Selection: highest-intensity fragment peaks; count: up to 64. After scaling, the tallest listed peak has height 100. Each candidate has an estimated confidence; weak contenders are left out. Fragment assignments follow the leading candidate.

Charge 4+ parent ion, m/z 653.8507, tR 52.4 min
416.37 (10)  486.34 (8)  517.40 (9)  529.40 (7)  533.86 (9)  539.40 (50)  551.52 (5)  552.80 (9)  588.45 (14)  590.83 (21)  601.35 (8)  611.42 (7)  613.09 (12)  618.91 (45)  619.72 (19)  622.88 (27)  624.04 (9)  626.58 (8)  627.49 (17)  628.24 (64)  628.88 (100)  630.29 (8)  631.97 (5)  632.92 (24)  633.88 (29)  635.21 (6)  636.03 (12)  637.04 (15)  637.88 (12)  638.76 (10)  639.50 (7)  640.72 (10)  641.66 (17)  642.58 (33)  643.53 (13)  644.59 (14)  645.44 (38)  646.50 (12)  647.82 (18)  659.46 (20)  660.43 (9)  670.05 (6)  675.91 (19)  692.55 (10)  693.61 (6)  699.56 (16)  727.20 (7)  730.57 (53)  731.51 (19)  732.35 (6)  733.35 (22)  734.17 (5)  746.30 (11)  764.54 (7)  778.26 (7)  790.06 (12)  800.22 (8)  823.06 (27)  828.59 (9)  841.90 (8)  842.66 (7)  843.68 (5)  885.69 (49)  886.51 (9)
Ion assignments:
m/z 517.40: y5
m/z 588.45: y6
m/z 659.46: y7
m/z 730.57: y8
m/z 618.91: b12++
m/z 692.55: b13++
m/z 764.54: b15++
m/z 800.22: b16++
m/z 828.59: b17++
m/z 885.69: b18++
m/z 416.37: y4 or b3
m/z 533.86: b10++ or b16+++
m/z 733.35: y24+++ or b23+++
m/z 660.43: y7 M+1
m/z 731.51: y8 M+1
Proposed sequence: [Carbamidomethyl]-TKEQASHLGGAVFSGAGNIAAATGLVK
Confidence in the match: weak, 40%
Also possible: TKEQASH[Carbamidomethyl]LGGAVFSGAGNIAAATGLVK, very weak, 25%
Positional isomers that this scan does not fully resolve.
Neutral mass: 2611.374 Da

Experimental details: Source species: Mus musculus. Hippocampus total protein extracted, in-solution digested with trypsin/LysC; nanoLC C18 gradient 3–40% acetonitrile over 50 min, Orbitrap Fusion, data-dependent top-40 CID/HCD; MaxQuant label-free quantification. Protein digestion was performed with trypsin. Instrument used: Orbitrap Fusion ETD. Fragmentation used: CID. Fragment tolerance: 0.5 m/z.